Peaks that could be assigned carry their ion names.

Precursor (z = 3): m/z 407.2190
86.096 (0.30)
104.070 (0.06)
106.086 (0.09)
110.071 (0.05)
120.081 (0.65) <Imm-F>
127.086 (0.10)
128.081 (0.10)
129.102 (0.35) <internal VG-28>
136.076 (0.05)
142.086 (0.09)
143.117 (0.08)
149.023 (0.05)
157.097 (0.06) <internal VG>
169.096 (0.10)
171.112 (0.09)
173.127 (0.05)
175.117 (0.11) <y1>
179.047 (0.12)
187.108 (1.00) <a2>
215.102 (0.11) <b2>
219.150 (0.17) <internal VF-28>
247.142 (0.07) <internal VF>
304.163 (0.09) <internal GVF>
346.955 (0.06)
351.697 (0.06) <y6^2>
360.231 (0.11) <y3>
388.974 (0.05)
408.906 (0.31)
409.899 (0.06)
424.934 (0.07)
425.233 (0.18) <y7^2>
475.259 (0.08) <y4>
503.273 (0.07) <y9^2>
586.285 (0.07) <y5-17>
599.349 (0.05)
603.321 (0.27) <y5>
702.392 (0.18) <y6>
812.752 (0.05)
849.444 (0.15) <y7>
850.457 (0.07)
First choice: DVGVFVQDGKR
Estimated confidence: 99%
Chemical formula: C53H86N16O17
Monoisotopic mass: 1218.6357 Da
Mass error: -0.4 ppm
Intensity explained: 65%
Cleavages seen: 7 of 10
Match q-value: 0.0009
Order taken from the database: D1-V2, G3-V4, G9-K10

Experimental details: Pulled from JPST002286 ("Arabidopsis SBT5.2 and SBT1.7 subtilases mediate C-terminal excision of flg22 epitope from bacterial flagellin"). Experimental condition: organism: Arabidopsis thaliana; strain: Columbia; material: native 2D gel piece of submerged culture medium; genotype: wild type; medium: B5 liquid medium with 1% sucrose; extract: in-gel Lys-C/trypsin digest; in-gel activity: negative control spot. Proteins were proteolysed with trypsin. Acquired on Q Exactive with HCD.